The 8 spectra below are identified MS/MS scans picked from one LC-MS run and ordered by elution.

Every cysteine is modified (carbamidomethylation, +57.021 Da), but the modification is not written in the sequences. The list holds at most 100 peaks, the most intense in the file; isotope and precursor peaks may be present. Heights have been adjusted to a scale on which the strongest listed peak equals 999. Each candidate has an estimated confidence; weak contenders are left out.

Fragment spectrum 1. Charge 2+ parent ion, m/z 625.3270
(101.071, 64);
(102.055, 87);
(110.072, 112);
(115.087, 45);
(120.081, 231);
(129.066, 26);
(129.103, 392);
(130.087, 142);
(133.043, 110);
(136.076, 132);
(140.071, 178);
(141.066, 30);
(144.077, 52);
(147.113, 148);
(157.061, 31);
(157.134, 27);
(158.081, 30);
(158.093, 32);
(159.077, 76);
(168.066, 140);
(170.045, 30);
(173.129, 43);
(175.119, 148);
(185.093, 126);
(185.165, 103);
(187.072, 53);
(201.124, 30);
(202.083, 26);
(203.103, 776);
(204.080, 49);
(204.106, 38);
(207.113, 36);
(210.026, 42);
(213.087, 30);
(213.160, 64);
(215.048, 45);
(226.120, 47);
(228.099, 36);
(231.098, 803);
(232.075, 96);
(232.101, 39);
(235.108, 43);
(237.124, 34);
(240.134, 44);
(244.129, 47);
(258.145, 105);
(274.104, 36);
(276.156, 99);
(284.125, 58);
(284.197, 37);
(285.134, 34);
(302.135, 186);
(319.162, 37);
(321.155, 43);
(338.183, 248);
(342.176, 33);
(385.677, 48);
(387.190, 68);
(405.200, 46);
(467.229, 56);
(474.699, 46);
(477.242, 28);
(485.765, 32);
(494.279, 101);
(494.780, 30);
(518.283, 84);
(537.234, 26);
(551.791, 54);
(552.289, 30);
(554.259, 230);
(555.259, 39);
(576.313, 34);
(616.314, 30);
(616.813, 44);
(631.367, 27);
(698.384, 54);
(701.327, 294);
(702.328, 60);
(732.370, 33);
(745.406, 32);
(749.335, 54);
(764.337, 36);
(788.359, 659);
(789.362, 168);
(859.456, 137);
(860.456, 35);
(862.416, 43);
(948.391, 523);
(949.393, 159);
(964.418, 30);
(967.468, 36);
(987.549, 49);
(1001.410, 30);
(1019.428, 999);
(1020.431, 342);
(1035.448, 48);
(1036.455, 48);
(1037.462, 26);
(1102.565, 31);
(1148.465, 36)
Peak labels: 102.06 [E immonium], 120.08 [F immonium], 129.10 [y1-H2O], 130.09 [y1-NH3], 147.11 [y1], 235.11 [a2], 258.15 [y2-H2O], 276.16 [y2], 387.19 [y3-H2O], 405.20 [y3], 485.77 [y8-NH3++], 494.28 [y8++], 494.78 [y8++ isotope], 518.28 [y4], 551.79 [y9++], 552.29 [y9++ isotope], 616.81 [precursor-NH3++], 631.37 [y5], 732.37 [b6], 745.41 [y6], 859.46 [y7], 860.46 [y7 isotope], 987.55 [y8]
Assignment: FDKNNILEEK, probability 0.99
Explained intensity: 19%
Bonds covered: 9 of 9
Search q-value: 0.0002
From protein: Trailer hitch homolog, putative (PF3D7_1474900, Q8IK89)
Measured neutral mass: 1248.639 Da

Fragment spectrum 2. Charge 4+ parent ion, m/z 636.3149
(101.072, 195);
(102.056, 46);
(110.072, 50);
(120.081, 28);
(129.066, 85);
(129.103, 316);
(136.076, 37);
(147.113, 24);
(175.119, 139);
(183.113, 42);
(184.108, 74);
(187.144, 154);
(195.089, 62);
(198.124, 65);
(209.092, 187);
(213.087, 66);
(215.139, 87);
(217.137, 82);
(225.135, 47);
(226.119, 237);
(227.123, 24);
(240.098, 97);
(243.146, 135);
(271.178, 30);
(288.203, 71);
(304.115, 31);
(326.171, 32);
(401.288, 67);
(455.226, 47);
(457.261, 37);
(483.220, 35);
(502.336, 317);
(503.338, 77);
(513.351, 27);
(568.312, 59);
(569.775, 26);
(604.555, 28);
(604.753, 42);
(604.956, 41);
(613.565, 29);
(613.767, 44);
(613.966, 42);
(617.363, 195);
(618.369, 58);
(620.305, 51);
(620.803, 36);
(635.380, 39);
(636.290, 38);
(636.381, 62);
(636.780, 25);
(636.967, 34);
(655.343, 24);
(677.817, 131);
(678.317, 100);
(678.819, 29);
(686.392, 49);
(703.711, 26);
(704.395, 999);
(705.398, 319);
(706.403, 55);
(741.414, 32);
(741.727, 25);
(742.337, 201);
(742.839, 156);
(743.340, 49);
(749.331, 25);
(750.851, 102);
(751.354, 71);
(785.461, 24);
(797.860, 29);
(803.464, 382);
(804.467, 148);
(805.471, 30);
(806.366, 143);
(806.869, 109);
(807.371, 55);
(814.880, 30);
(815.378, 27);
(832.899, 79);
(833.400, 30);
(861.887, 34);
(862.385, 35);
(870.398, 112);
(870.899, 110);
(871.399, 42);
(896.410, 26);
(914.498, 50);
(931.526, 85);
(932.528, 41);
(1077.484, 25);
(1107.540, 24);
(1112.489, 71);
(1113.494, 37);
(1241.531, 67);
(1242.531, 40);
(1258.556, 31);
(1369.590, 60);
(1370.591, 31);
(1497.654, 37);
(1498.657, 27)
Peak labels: 101.07 [Q immonium], 102.06 [E immonium], 110.07 [H immonium], 175.12 [y1], 187.14 [int(TL-CO)], 213.09 [int(PD)], 215.14 [int(TL)], 225.14 [b2-H2O], 226.12 [b2-NH3], 227.12 [b2-NH3 isotope], 243.15 [b2], 271.18 [y2-NH3], 288.20 [y2], 304.12 [int(SDT)], 326.17 [int(PDI)], 401.29 [y3], 455.23 [b4], 457.26 [y8-H2O++], 502.34 [y4], 503.34 [y4 isotope], 568.31 [b5], 569.78 [b11++], 617.36 [y5], 618.37 [y5 isotope], 620.31 [b12++], 620.80 [b12++ isotope], 655.34 [b6], 677.82 [b13++], 678.32 [b13++ isotope], 678.82 [b13++ 2nd isotope], 704.40 [y6], 705.40 [y6 isotope], 706.40 [y6 2nd isotope], 742.34 [b14++], 742.84 [b14++ isotope], 743.34 [b14++ 2nd isotope], 785.46 [y7-H2O], 797.86 [b15-NH3++], 803.46 [y7], 804.47 [y7 isotope], 805.47 [y7 2nd isotope], 806.37 [b15++], 806.87 [b15++ isotope], 807.37 [b15++ 2nd isotope], 861.89 [b16-NH3++], 862.39 [b16-NH3++ isotope], 870.40 [b16++], 870.90 [b16++ isotope], 871.40 [b16++ 2nd isotope], 914.50 [y8-NH3], 931.53 [y8], 932.53 [y8 isotope]
Assignment: NKPDISTSSHATDEQQVSDTLIR, probability 0.95
Explained intensity: 69%
Bonds covered: 16 of 22
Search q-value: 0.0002
From protein: Osmiophilic body protein G377 (PF3D7_1250100, Q8I4T3)
Measured neutral mass: 2541.230 Da

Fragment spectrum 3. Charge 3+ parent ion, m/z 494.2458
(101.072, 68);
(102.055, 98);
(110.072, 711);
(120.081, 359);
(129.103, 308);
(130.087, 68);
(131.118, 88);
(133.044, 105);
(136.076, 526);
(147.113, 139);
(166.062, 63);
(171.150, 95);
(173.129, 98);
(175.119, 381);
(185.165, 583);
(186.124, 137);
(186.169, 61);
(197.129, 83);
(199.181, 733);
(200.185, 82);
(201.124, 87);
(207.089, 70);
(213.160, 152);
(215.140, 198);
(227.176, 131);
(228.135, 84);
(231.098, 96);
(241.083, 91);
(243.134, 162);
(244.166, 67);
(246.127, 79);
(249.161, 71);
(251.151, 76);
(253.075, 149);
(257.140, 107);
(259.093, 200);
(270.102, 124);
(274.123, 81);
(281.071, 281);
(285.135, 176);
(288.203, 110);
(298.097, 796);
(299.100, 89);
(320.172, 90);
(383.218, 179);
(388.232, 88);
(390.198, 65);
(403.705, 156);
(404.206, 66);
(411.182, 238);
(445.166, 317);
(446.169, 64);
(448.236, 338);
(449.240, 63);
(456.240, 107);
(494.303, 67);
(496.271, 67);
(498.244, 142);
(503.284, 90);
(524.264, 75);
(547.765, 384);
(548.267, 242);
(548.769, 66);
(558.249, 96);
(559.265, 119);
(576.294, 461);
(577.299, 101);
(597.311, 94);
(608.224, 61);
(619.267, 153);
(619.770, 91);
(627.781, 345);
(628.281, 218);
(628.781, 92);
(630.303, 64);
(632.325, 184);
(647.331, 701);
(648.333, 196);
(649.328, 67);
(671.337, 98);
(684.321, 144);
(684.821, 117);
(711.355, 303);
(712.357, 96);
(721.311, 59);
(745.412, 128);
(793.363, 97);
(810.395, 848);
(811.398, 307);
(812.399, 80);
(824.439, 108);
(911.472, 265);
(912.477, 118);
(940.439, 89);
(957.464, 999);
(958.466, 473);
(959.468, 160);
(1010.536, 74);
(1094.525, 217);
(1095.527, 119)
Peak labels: 101.07 [Q immonium], 110.07 [H immonium], 120.08 [F immonium], 133.04 [C(cam) immonium], 136.08 [Y immonium], 175.12 [y1], 199.18 [a2], 200.19 [a2 isotope], 227.18 [b2], 246.13 [int(IC-CO)], 257.14 [int(HF-CO)], 270.10 [int(CH-CO)], 274.12 [int(IC)], 285.14 [int(HF)], 288.20 [y2], 298.10 [int(CH)], 299.10 [int(CH) isotope], 411.18 [int(ICH)], 445.17 [int(CHF)], 446.17 [int(CHF) isotope], 448.24 [y3], 449.24 [y3 isotope], 496.27 [a4], 524.26 [b4], 547.77 [y8++], 548.27 [y8++ isotope], 548.77 [y8++ 2nd isotope], 558.25 [int(ICHF)], 559.27 [y4-NH3], 576.29 [y4], 577.30 [y4 isotope], 619.27 [y9-NH3++], 619.77 [y9-NH3++ isotope], 627.78 [y9++], 628.28 [y9++ isotope], 628.78 [y9++ 2nd isotope], 630.30 [y5-NH3], 647.33 [y5], 648.33 [y5 isotope], 671.34 [b5], 684.32 [y10++], 684.82 [y10++ isotope], 793.36 [y6-NH3], 810.40 [y6], 811.40 [y6 isotope], 812.40 [y6 2nd isotope], 940.44 [y7-NH3], 957.46 [y7], 958.47 [y7 isotope], 959.47 [y7 2nd isotope], 1094.53 [y8], 1095.53 [y8 isotope]
Assignment: IICHFYAQCLR, probability 0.99
Explained intensity: 67%
Bonds covered: 10 of 10
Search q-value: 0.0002
From protein: V-type proton ATPase catalytic subunit A (vapA, Q76NM6)
Measured neutral mass: 1479.716 Da
Probably co-isolated: VIEEVSINVDHAR (3+), giving 213.16 [b2], 383.22 [y3], 498.24 [y4], 597.31 [y5], 711.36 [y6], 824.44 [y7], 911.47 [y8], 1010.54 [y9]

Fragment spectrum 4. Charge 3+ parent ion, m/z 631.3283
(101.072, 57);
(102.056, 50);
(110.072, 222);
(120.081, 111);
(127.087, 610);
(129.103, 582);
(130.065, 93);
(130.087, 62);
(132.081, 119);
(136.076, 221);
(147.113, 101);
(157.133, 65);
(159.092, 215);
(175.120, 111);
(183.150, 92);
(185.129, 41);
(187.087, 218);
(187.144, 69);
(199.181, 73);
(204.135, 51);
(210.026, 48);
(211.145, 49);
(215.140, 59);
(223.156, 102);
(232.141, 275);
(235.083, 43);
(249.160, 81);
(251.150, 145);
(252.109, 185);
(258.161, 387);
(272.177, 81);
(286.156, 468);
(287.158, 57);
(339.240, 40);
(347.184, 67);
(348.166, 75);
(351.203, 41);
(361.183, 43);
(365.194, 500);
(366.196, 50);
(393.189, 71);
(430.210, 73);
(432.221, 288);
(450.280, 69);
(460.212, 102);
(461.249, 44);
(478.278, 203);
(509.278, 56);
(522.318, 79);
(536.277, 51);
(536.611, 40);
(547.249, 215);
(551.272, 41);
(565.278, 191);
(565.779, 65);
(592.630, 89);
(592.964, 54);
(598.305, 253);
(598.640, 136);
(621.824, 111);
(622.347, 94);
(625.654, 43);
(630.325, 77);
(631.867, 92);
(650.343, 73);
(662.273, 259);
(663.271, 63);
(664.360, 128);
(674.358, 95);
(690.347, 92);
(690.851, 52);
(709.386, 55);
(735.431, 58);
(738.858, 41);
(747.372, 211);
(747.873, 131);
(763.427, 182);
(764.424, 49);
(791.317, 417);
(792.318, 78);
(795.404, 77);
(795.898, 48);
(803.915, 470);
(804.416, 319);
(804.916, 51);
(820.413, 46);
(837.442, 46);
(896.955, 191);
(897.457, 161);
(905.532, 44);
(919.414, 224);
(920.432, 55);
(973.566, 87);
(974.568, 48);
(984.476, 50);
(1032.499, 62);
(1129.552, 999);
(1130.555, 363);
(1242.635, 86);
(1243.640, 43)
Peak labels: 102.06 [E immonium], 110.07 [H immonium], 159.09 [W immonium], 175.12 [y1], 183.15 [int(LP-CO)], 211.15 [int(LP)], 223.16 [int(HL-CO)], 232.14 [y2], 251.15 [int(HL)], 252.11 [int(NH)], 258.16 [a2], 286.16 [b2], 287.16 [b2 isotope], 339.24 [int(PIK)], 361.18 [y3], 365.19 [int(LNH)], 366.20 [int(LNH) isotope], 432.22 [y4], 460.21 [y8++], 478.28 [b8-H2O++], 536.28 [y14+++], 536.61 [y14+++ isotope], 547.25 [y5], 551.27 [int(WLNH)], 565.28 [y10++], 565.78 [y10++ isotope], 598.31 [y15+++], 598.64 [y15+++ isotope], 621.82 [y11++], 622.35 [a5], 625.65 [precursor-NH3+++], 650.34 [b5], 662.27 [y6], 663.27 [y6 isotope], 664.36 [b11-H2O++], 690.35 [y12++], 690.85 [y12++ isotope], 735.43 [a6], 738.86 [y13-NH3++], 747.37 [y13++], 747.87 [y13++ isotope], 763.43 [b6], 764.42 [b6 isotope], 791.32 [y7], 792.32 [y7 isotope], 795.40 [y14-NH3++], 795.90 [y14-NH3++ isotope], 803.92 [y14++], 804.42 [y14++ isotope], 804.92 [y14++ 2nd isotope], 896.96 [y15++], 897.46 [y15++ isotope], 919.41 [y8], 973.57 [b8], 974.57 [b8 isotope], 1032.50 [y9], 1129.55 [y10], 1130.56 [y10 isotope], 1242.64 [y11], 1243.64 [y11 isotope]
Assignment: VWLNHLPIKEDDAEGR, probability 0.99
Explained intensity: 71%
Bonds covered: 15 of 15
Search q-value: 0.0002
From protein: Karyopherin beta (PF3D7_0524000, Q8I3M5)
Measured neutral mass: 1890.963 Da

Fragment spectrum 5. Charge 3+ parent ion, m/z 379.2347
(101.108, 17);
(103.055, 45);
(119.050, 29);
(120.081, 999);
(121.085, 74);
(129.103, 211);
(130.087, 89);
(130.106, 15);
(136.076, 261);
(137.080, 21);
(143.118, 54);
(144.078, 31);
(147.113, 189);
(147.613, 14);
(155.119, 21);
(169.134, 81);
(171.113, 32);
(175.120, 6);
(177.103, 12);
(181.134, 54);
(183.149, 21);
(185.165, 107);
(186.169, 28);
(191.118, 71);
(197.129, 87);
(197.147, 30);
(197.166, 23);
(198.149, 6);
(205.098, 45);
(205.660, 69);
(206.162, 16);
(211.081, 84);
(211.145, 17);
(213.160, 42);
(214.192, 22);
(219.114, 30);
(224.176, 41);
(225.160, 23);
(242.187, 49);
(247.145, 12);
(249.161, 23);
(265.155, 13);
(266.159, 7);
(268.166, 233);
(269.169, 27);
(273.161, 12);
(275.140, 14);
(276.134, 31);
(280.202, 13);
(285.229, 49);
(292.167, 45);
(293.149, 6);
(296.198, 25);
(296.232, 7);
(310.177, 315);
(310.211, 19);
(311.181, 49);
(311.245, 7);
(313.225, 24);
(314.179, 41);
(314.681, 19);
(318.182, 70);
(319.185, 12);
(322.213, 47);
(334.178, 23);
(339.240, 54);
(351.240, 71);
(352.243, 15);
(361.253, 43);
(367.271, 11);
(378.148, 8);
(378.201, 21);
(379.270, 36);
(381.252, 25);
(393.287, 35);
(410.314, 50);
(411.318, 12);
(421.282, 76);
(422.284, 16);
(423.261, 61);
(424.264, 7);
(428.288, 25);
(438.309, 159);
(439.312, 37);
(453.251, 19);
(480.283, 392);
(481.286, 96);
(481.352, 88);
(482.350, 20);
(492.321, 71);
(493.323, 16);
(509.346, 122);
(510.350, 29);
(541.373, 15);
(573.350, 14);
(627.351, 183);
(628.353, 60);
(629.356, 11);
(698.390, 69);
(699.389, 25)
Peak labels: 101.11 [a1], 120.08 [F immonium], 121.09 [F immonium isotope], 129.10 [y1-H2O], 130.09 [y1-NH3], 130.11 [y1-H2O isotope], 136.08 [Y immonium], 137.08 [Y immonium isotope], 143.12 [int(VA-CO)], 147.11 [y1], 169.13 [int(PV-CO)], 171.11 [int(VA)], 177.10 [int(FG-CO)], 191.12 [int(AF-CO)], 197.13 [int(PV)], 205.10 [int(FG)], 211.15 [b4-NH3++], 214.19 [a2], 219.11 [int(AF)], 224.18 [b2-H2O], 225.16 [b2-NH3], 242.19 [b2], 268.17 [int(PVA)], 269.17 [int(PVA) isotope], 276.13 [int(AFG)], 292.17 [y2-H2O], 293.15 [y2-NH3], 310.18 [y2], 310.21 [int(LPV)], 311.18 [y2 isotope], 311.25 [a3], 314.18 [y5++], 314.68 [y5++ isotope], 318.18 [int(VAF)], 319.19 [int(VAF) isotope], 322.21 [b3-NH3], 334.18 [int(GLY)], 339.24 [b3], 381.25 [int(LPVA)], 410.31 [a4], 411.32 [a4 isotope], 421.28 [b4-NH3], 422.28 [b4-NH3 isotope], 423.26 [y3], 424.26 [y3 isotope], 438.31 [b4], 439.31 [b4 isotope], 480.28 [y4], 481.29 [y4 isotope], 481.35 [a5], 492.32 [b5-NH3], 493.32 [b5-NH3 isotope], 509.35 [b5], 510.35 [b5 isotope], 627.35 [y5], 628.35 [y5 isotope], 629.36 [y5 2nd isotope], 698.39 [y6], 699.39 [y6 isotope]
Assignment: KLPVAFGLYK, probability 0.99
Explained intensity: 81%
Bonds covered: 8 of 9
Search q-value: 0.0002
From protein: Elongation factor 1-beta (PF3D7_0913200, Q8I320)
Measured neutral mass: 1134.682 Da

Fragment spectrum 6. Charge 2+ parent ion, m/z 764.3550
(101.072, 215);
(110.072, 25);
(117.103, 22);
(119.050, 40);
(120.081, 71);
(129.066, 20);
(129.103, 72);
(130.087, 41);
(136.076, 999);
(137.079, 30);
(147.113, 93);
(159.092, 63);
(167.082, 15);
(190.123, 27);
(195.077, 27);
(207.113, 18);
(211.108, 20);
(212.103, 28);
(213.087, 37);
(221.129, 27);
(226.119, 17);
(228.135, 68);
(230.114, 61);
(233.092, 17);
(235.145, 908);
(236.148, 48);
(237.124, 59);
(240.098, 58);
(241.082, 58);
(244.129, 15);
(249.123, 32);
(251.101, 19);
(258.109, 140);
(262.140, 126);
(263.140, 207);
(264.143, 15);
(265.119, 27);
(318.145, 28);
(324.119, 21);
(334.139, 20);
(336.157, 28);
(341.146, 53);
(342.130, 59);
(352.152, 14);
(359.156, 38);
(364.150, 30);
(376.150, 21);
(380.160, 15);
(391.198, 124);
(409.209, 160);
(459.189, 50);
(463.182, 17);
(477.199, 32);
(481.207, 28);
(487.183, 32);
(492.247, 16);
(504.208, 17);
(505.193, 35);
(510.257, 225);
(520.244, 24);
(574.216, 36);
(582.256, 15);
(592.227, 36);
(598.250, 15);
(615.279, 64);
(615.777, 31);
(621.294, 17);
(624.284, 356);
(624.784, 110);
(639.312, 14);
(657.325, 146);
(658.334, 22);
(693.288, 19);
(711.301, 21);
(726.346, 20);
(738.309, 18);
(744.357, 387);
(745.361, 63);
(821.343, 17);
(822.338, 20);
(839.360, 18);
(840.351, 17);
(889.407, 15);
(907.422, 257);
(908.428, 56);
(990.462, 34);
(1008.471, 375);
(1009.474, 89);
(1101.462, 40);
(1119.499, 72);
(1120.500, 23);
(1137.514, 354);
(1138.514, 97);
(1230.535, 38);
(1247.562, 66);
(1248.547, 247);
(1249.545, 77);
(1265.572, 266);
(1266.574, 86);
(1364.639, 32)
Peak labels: 101.07 [Q immonium], 120.08 [F immonium], 129.10 [y1-H2O], 130.09 [y1-NH3], 136.08 [Y immonium], 137.08 [Y immonium isotope], 147.11 [y1], 221.13 [int(FT-CO)], 228.14 [int(VQ)], 230.11 [int(QE-CO)], 233.09 [int(YS-H2O)], 235.15 [a2], 236.15 [a2 isotope], 237.12 [int(TY-CO)], 240.10 [int(QE-H2O)], 244.13 [y2-H2O], 249.12 [int(FT)], 251.10 [int(YS)], 258.11 [int(QE)], 262.14 [y2], 263.14 [b2], 264.14 [b2 isotope], 265.12 [int(TY)], 318.15 [int(SFT-H2O)], 334.14 [int(TYS-H2O)], 336.16 [int(SFT)], 341.15 [int(QET-H2O)], 352.15 [int(TYS)], 359.16 [int(QET)], 364.15 [int(TFD)], 391.20 [b3], 409.21 [y3], 492.25 [y4-H2O], 510.26 [y4], 520.24 [b4], 621.29 [b5], 624.28 [y10-H2O++], 624.78 [y10-H2O++ isotope], 639.31 [y5-H2O], 657.33 [y5], 658.33 [y5 isotope], 726.35 [y6-H2O], 744.36 [y6], 745.36 [y6 isotope], 889.41 [y7-H2O], 907.42 [y7], 908.43 [y7 isotope], 990.46 [y8-H2O], 1008.47 [y8], 1009.47 [y8 isotope], 1119.50 [b9], 1120.50 [b9 isotope], 1137.51 [y9], 1138.51 [y9 isotope], 1247.56 [y10-H2O], 1265.57 [y10], 1266.57 [y10 isotope], 1364.64 [y11]
Assignment: YVQETYSFTFDK, probability 0.99
Explained intensity: 83%
Bonds covered: 11 of 11
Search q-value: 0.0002
From protein: Uncharacterized protein (PF3D7_1404200, Q8IM52)
Measured neutral mass: 1526.695 Da

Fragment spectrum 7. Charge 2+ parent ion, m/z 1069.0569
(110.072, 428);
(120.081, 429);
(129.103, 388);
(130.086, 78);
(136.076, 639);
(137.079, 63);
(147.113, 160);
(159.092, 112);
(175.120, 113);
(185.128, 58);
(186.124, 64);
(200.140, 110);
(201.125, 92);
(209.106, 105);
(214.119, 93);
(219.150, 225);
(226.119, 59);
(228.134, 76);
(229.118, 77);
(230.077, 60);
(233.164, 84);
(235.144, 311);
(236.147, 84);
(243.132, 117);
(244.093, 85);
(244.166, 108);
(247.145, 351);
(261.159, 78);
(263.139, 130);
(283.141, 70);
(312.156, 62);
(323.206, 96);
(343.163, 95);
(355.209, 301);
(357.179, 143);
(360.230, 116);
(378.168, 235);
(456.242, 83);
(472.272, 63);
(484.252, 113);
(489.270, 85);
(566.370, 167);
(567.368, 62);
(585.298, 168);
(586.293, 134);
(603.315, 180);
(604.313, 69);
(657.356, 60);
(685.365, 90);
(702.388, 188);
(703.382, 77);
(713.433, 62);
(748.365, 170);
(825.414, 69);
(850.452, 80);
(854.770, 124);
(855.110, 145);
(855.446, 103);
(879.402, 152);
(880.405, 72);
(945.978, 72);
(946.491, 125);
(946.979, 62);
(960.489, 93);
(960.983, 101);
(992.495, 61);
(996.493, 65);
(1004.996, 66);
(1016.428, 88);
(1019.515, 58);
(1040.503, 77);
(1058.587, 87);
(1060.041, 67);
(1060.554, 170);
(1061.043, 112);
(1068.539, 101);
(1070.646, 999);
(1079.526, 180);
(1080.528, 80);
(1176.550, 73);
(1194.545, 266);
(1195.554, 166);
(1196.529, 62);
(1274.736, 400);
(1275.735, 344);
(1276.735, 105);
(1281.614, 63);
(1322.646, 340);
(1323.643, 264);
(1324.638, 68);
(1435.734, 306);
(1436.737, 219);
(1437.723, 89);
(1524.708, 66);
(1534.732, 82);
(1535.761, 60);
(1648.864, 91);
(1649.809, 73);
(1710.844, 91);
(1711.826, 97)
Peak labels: 110.07 [H immonium], 120.08 [F immonium], 129.10 [y1-H2O], 130.09 [y1-NH3], 136.08 [Y immonium], 137.08 [Y immonium isotope], 147.11 [y1], 186.12 [int(NV-CO)], 200.14 [y2-H2O], 201.13 [y2-NH3], 209.11 [int(HA)], 214.12 [int(NV)], 219.15 [a2], 233.16 [int(FL-CO)], 243.13 [int(LE)], 244.09 [int(EN)], 247.15 [b2], 261.16 [int(FL)], 343.16 [int(ENV)], 355.21 [y3], 357.18 [int(LEN)], 360.23 [b3], 484.25 [y4], 489.27 [b4], 585.30 [y5], 586.29 [b5-NH3], 603.32 [b5], 604.31 [b5 isotope], 685.37 [b6-NH3], 702.39 [b6], 748.37 [y6], 879.40 [y7], 880.41 [y7 isotope], 945.98 [y16++], 960.49 [b16++], 960.98 [b16++ isotope], 992.50 [y8], 1019.52 [y17++], 1058.59 [b9], 1060.04 [precursor-H2O++], 1060.55 [precursor-NH3++], 1079.53 [y9], 1080.53 [y9 isotope], 1176.55 [y10-H2O], 1194.55 [y10], 1195.55 [y10 isotope], 1322.65 [y11], 1323.64 [y11 isotope], 1324.64 [y11 2nd isotope], 1435.73 [y12], 1436.74 [y12 isotope], 1535.76 [b13-NH3], 1648.86 [y14]
Assignment: VFLENVIKDSIMYTEHAK, probability 0.99
Explained intensity: 59%
Bonds covered: 17 of 17
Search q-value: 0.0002
From protein: Histone H4 (PF3D7_1105000, Q8IIV2)
Measured neutral mass: 2136.099 Da

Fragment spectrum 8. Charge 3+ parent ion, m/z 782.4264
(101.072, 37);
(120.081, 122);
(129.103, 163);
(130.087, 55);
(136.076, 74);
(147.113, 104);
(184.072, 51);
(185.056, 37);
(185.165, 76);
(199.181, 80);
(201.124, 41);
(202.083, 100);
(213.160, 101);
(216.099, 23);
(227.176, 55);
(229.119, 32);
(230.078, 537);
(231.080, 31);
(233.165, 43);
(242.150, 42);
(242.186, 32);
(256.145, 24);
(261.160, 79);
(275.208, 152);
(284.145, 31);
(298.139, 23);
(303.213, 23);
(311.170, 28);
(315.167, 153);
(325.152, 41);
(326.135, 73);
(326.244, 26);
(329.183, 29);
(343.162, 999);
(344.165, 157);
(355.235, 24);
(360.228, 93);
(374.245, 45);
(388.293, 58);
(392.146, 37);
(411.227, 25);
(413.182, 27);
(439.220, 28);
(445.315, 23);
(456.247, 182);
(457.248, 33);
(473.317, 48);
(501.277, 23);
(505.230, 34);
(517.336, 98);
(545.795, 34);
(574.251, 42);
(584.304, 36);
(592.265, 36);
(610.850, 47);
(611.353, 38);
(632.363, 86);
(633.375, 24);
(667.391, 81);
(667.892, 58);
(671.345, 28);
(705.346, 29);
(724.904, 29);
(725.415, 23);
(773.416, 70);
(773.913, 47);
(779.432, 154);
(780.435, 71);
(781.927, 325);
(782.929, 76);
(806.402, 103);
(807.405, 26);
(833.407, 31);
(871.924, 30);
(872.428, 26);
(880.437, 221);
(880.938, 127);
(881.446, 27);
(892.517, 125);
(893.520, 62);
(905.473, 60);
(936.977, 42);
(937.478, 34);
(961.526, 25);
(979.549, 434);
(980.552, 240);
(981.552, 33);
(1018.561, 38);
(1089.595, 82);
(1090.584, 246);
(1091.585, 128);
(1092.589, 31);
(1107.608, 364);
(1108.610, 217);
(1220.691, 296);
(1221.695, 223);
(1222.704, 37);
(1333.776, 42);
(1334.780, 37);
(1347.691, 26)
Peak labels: 120.08 [F immonium], 185.17 [a2], 213.16 [b2], 303.21 [y2], 360.23 [b3], 473.32 [b4], 806.40 [y7], 807.41 [y7 isotope], 871.92 [y15-NH3++], 872.43 [y15-NH3++ isotope], 880.44 [y15++], 880.94 [y15++ isotope], 881.45 [y15++ 2nd isotope], 905.47 [y8], 936.98 [y16++], 937.48 [y16++ isotope], 1018.56 [y9], 1347.69 [y12]
Assignment: VLFLLPWENNTLVGTTDEKR, probability 0.90
Explained intensity: 13%
Bonds covered: 9 of 19
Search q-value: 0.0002
From protein: Glycerol-3-phosphate dehydrogenase (PF3D7_0306400, O97245)
Measured neutral mass: 2344.257 Da

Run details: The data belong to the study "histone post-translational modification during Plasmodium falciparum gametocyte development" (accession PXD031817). The sample material stems from Plasmodium falciparum 3D7. Sample details: strain: 3D7; material: gametocytes; extract: acid-extracted histones, in-gel digest. Digest: trypsin. Spectra were acquired on Q Exactive Plus.